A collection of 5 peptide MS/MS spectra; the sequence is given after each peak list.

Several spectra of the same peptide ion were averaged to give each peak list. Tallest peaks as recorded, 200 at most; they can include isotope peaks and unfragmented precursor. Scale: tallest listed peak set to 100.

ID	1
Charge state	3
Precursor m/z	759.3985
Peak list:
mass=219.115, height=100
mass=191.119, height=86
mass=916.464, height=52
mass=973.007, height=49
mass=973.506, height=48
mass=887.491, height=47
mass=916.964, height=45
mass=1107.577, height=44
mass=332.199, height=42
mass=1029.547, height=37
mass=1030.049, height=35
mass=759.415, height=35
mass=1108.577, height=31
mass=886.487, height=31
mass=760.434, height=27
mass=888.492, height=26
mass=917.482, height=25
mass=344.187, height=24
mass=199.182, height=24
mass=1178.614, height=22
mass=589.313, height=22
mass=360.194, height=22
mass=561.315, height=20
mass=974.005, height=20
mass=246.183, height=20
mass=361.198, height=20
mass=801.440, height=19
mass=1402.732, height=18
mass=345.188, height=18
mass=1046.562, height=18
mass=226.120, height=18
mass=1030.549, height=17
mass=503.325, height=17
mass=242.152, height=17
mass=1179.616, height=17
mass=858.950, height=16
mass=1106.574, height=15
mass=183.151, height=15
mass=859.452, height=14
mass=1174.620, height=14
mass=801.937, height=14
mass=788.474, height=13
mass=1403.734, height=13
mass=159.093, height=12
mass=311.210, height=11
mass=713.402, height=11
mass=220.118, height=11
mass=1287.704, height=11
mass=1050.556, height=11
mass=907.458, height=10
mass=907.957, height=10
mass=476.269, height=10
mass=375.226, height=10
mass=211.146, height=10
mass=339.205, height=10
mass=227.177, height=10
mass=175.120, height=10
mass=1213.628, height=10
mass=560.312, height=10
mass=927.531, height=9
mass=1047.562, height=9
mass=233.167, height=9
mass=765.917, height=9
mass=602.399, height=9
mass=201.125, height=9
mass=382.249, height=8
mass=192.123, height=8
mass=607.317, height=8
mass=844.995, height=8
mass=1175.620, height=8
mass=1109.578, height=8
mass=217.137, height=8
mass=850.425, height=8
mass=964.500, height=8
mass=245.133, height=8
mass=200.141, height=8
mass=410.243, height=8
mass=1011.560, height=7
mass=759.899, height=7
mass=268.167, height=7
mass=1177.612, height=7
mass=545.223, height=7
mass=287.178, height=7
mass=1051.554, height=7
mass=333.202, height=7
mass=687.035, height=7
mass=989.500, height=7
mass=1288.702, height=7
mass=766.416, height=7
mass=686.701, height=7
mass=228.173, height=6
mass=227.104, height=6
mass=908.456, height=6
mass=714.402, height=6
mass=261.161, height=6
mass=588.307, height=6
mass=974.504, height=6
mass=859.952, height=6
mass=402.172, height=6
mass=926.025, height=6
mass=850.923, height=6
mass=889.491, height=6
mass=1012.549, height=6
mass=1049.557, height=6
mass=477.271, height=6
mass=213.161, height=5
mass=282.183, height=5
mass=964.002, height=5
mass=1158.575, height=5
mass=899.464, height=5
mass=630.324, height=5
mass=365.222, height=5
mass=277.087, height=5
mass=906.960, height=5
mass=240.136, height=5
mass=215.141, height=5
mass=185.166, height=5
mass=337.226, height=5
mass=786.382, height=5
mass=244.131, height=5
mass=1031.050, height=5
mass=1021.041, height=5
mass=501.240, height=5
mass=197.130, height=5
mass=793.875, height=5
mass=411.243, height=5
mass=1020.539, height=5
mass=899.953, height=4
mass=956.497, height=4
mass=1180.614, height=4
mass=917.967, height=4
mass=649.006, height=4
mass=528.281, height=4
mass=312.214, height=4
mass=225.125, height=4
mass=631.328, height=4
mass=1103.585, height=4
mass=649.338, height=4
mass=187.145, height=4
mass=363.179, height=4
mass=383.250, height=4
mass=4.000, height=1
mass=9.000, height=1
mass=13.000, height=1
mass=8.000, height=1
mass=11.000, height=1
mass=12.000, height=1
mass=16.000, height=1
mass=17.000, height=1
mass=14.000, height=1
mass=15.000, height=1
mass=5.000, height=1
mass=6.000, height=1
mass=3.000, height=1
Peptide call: AFLIDDAKDIQEEWVKEVK (confidence 99%)
Matched intensity: 57%; Taxon: Escherichia coli; Stretches of unproven order: A1-F2, W14-V15, V18-K19
Peak assignments:
b2+: 219.115
a2+: 191.119
y15++: 916.464
y16++: 973.007
y16++ isotope: 973.506
y15++ isotope: 916.964
b3+: 332.199
y17++: 1029.547
y17++ isotope: 1030.049
prec+++: 759.415
y15++ 2nd isotope: 917.482
internal LI-CO: 199.182
y16++ 2nd isotope: 974.005
y2+: 246.183
y13++: 801.440
y11+: 1402.732
y8+: 1046.562
y17++ 2nd isotope: 1030.549
y4+: 503.325
internal IQ: 242.152
y14++: 858.950
y14++ isotope: 859.452
y9+: 1174.620
y13++ isotope: 801.937
y6+: 788.474
y11+ isotope: 1403.734
imm. W: 159.093
b2+ isotope: 220.118
y10+: 1287.704
y15-H2O++: 907.458
y15-H2O++ isotope: 907.957
y3+: 375.226
internal LI: 227.177
b11-NH3+: 1213.628
b5+: 560.312
y8+ isotope: 1047.562
internal FL-CO: 233.167
y12++: 765.917
a2+ isotope: 192.123
b11-NH3++: 607.317
y9+ isotope: 1175.620
y16-NH3++: 964.500
internal AK: 200.141
b3+ isotope: 333.202
y17+++ isotope: 687.035
b9+: 989.500
y10+ isotope: 1288.702
y12++ isotope: 766.416
y17+++: 686.701
y2-H2O+: 228.173
y15-H2O++ 2nd isotope: 908.456
internal FL: 261.161
y16++ 3rd isotope: 974.504
y14++ 2nd isotope: 859.952
y16-H2O++: 964.002
internal KD: 244.131
y17++ 3rd isotope: 1031.050
y17-H2O++ isotope: 1021.041
y17-H2O++: 1020.539
y16+++: 649.006
y16+++ isotope: 649.338

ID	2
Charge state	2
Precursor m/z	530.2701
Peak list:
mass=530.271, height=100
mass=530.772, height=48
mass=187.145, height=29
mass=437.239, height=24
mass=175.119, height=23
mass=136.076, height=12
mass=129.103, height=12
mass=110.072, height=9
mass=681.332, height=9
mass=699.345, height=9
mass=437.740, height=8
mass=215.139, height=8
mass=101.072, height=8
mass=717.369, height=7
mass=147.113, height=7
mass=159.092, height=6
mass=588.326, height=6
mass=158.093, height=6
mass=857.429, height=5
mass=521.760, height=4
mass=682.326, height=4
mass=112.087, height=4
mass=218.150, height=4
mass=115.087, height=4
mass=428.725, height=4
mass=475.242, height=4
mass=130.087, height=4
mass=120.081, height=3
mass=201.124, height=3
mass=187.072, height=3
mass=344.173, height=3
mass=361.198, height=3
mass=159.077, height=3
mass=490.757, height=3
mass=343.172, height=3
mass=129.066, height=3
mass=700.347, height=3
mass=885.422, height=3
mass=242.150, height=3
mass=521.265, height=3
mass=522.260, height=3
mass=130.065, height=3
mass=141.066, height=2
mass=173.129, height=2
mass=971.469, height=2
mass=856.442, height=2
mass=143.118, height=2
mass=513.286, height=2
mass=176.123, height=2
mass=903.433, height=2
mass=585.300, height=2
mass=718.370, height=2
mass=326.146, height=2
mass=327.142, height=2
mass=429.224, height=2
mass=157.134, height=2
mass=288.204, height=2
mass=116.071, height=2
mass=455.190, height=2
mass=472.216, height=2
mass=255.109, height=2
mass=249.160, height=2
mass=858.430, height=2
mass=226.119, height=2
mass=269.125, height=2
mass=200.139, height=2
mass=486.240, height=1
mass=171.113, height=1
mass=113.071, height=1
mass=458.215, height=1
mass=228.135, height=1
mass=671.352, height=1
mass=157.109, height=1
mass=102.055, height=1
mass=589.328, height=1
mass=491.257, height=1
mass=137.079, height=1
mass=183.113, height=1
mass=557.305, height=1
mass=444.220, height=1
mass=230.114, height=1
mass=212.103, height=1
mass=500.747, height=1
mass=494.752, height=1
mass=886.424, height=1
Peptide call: ADRELNWR (confidence 99%)
Matched intensity: 70%; Taxon: Escherichia coli; Stretches of unproven order: none
Peak assignments:
prec++: 530.271
prec++ isotope: 530.772
y6++: 437.239
y1+: 175.119
b6-H2O+: 681.332
b6+: 699.345
y6++ isotope: 437.740
y5+: 717.369
imm. W: 159.092
y4+: 588.326
y1-NH3+: 158.093
a7+: 857.429
prec-NH3++: 521.760
b6-H2O+ isotope: 682.326
imm. R-NH3: 112.087
y6-NH3++: 428.725
y3+: 475.242
b2+: 187.072
y2-NH3+: 344.173
y2+: 361.198
a2+: 159.077
b3+: 343.172
b6+ isotope: 700.347
b7+: 885.422
prec-H2O++: 521.265
prec-NH3++ isotope: 522.260
y7-NH3+: 971.469
y6-NH3+: 856.442
internal RELN: 513.286
y1+ isotope: 176.123
b5+: 585.300
y5+ isotope: 718.370
b3-NH3+: 326.146
y6-NH3++ isotope: 429.224
b4-NH3+: 455.190
b4+: 472.216
a7+ isotope: 858.430
internal LN-CO: 200.139
y7-NH3++: 486.240
y3-NH3+: 458.215
internal LN: 228.135
a6+: 671.352
y1-H2O+: 157.109
imm. E: 102.055
y4+ isotope: 589.328
a5+: 557.305
a4+: 444.220
y7++: 494.752
b7+ isotope: 886.424

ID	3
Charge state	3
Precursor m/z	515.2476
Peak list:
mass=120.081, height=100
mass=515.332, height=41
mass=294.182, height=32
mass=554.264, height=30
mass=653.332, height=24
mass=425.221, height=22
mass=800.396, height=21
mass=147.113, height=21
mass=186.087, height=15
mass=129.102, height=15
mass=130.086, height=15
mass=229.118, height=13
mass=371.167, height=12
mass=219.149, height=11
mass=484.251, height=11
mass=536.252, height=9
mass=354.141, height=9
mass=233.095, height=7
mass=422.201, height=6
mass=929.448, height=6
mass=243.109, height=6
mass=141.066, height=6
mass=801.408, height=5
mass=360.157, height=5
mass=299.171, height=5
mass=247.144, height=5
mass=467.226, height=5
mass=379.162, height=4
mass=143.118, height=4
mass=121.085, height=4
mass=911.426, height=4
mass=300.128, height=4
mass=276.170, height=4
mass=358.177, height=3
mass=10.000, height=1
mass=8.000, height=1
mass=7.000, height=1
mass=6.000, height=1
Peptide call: ANQGIMEFVEMFK (confidence 99%)
Matched intensity: 85%; Taxon: Escherichia coli; Stretches of unproven order: A1-N2, Q3-G4
Peak assignments:
imm. F: 120.081
y2+: 294.182
y4+: 554.264
y5+: 653.332
y3+: 425.221
y6+: 800.396
y1+: 147.113
b2+: 186.087
y1-H2O+: 129.102
y1-NH3+: 130.086
internal VE: 229.118
b4+: 371.167
internal FV-CO: 219.149
b5+: 484.251
y4-H2O+: 536.252
b4-NH3+: 354.141
y7+: 929.448
internal NQ: 243.109
y6+ isotope: 801.408
internal VEM: 360.157
internal QGI: 299.171
internal FV: 247.144
b5-NH3+: 467.226
imm. F isotope: 121.085
y7-H2O+: 911.426
internal NQG: 300.128
y2-H2O+: 276.170

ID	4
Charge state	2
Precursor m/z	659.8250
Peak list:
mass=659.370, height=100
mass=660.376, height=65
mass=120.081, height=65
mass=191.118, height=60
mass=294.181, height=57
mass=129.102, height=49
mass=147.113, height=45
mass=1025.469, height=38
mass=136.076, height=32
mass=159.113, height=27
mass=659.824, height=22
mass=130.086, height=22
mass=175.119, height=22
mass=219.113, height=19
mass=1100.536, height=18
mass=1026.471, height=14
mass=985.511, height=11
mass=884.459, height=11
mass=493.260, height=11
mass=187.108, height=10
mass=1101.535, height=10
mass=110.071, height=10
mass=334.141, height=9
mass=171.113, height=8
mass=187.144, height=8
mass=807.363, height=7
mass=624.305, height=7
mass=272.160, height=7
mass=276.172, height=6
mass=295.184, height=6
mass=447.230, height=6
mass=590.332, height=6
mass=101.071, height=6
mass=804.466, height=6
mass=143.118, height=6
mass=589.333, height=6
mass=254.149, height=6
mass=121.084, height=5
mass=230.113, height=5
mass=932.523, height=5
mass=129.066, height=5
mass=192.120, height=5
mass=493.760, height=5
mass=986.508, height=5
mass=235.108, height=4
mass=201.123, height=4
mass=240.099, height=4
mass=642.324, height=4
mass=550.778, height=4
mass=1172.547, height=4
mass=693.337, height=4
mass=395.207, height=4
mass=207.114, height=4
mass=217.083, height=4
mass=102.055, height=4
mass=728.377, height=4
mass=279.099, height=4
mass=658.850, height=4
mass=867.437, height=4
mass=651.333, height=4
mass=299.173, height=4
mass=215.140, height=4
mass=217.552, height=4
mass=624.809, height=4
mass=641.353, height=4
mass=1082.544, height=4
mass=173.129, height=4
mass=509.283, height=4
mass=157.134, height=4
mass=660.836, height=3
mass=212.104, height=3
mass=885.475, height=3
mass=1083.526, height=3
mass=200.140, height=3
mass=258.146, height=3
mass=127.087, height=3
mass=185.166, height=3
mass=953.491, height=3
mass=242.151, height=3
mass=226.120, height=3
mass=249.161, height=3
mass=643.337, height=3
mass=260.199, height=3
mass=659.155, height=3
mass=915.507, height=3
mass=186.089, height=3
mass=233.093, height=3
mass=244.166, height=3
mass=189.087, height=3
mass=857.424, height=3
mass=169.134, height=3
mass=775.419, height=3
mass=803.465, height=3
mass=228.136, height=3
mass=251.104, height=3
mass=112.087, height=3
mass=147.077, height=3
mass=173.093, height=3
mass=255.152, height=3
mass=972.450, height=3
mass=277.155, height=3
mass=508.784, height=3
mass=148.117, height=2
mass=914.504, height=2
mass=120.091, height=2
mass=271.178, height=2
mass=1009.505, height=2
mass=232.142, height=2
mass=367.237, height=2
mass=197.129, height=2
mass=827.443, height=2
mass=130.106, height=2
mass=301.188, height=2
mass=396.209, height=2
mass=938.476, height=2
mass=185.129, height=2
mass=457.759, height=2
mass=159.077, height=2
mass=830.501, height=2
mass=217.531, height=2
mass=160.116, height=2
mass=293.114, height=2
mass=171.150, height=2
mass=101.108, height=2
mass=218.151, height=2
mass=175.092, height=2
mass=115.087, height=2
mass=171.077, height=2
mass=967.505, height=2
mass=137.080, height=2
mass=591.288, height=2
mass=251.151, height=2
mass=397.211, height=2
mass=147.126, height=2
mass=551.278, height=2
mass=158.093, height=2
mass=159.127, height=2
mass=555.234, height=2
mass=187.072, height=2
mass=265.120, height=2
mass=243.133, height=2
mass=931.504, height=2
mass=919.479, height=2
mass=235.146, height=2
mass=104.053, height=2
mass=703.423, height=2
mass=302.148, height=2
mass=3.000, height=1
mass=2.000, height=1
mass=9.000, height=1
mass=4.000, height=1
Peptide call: AFDTGVRYDFK (confidence 99%)
Matched intensity: 52%; Taxon: Escherichia coli; Stretches of unproven order: R7-D9
Peak assignments:
imm. F: 120.081
a2+: 191.118
y2+: 294.181
y1-H2O+: 129.102
y1+: 147.113
b9+: 1025.469
imm. Y: 136.076
prec++: 659.824
y1-NH3+: 130.086
b2+: 219.113
y9+: 1100.536
b9+ isotope: 1026.471
y8+: 985.511
y7+: 884.459
y8++: 493.260
y9+ isotope: 1101.535
b3+: 334.141
y10++: 624.305
y2-H2O+: 276.172
y2+ isotope: 295.184
imm. F isotope: 121.084
a2+ isotope: 192.120
y8++ isotope: 493.760
y8+ isotope: 986.508
y9++: 550.778
b10+: 1172.547
internal DT: 217.083
y5+: 728.377
internal YD: 279.099
y7-NH3+: 867.437
y10++ isotope: 624.809
y7+ isotope: 885.475
internal TGV: 258.146
internal DT-CO: 189.087
internal YD-CO: 251.104
imm. R-NH3: 112.087
y2-NH3+: 277.155
y1+ isotope: 148.117
y6+: 827.443
y1-H2O+ isotope: 130.106
internal TG: 159.077
imm. K: 101.108
y8-H2O+: 967.505
imm. Y isotope: 137.080
y9++ isotope: 551.278

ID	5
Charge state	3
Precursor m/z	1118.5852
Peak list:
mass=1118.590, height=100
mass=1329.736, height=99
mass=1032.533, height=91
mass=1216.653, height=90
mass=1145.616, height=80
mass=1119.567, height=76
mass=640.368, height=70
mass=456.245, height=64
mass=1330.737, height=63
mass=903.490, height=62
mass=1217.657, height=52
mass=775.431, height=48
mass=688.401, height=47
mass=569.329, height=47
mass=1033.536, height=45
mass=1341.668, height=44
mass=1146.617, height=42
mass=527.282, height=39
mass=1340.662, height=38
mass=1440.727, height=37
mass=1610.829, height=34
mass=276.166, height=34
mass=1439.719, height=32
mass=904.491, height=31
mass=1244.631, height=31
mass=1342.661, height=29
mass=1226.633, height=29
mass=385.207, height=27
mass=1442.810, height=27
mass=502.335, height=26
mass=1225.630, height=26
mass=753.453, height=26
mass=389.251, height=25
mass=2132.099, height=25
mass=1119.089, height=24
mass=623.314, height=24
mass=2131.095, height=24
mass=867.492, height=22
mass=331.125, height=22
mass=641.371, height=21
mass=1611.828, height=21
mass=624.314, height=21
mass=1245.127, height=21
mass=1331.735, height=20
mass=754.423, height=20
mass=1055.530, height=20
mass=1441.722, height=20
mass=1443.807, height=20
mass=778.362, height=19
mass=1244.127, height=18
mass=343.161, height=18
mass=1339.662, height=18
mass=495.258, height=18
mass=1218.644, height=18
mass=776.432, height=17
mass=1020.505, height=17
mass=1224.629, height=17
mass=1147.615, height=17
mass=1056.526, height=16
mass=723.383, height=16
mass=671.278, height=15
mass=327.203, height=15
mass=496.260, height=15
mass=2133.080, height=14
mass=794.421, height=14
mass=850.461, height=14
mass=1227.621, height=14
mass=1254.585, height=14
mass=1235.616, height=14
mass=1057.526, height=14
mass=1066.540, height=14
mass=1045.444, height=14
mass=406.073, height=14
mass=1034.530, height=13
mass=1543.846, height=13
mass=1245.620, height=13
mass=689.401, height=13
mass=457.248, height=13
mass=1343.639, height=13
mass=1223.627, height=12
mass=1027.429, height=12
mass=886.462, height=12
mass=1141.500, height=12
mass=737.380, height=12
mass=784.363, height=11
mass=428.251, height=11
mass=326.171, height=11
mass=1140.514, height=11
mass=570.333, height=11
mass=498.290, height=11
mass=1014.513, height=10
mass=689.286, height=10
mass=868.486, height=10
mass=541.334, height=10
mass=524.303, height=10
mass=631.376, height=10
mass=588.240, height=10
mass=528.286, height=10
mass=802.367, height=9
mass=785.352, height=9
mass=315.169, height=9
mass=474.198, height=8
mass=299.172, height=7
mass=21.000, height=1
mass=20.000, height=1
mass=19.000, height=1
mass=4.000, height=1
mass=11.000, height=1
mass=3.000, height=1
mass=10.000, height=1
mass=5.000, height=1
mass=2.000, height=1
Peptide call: AEIAAIALNPQMPDFNNTILALEQSGELLTR (confidence 99%)
Matched intensity: 62%; Taxon: Escherichia coli; Stretches of unproven order: A1-A4, P10-M12, P13-T18, T30-R31
Peak assignments:
prec+++: 1118.590
y12+: 1329.736
y9+: 1032.533
y11+: 1216.653
y10+: 1145.616
b7+: 640.368
b5+: 456.245
y12+ isotope: 1330.737
y8+: 903.490
y11+ isotope: 1217.657
y7+: 775.431
y6+: 688.401
b6+: 569.329
y9+ isotope: 1033.536
y10+ isotope: 1146.617
y2+: 276.166
y8+ isotope: 904.491
y22++ isotope: 1244.631
b4+: 385.207
y13+: 1442.810
y4+: 502.335
b8+: 753.453
y3+: 389.251
y19+ isotope: 2132.099
y19+: 2131.095
b9+: 867.492
b7+ isotope: 641.371
y22++ 2nd isotope: 1245.127
y12+ 2nd isotope: 1331.735
y13+ isotope: 1443.807
y22++: 1244.127
y11+ 2nd isotope: 1218.644
y7+ isotope: 776.432
y10+ 2nd isotope: 1147.615
internal AAIA: 327.203
y19+ 2nd isotope: 2133.080
b9-NH3+: 850.461
y22-NH3++: 1235.616
y9+ 2nd isotope: 1034.530
y22++ 3rd isotope: 1245.620
y6+ isotope: 689.401
b5+ isotope: 457.248
a5+: 428.251
b6+ isotope: 570.333
y9-H2O+: 1014.513
internal PDFNNT: 689.286
b9+ isotope: 868.486
a6+: 541.334
y5+: 631.376
internal PDFNN: 588.240
internal PDFN: 474.198
internal ALN: 299.172

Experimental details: The specimen is from Escherichia coli. The experiment used HCD for fragmentation.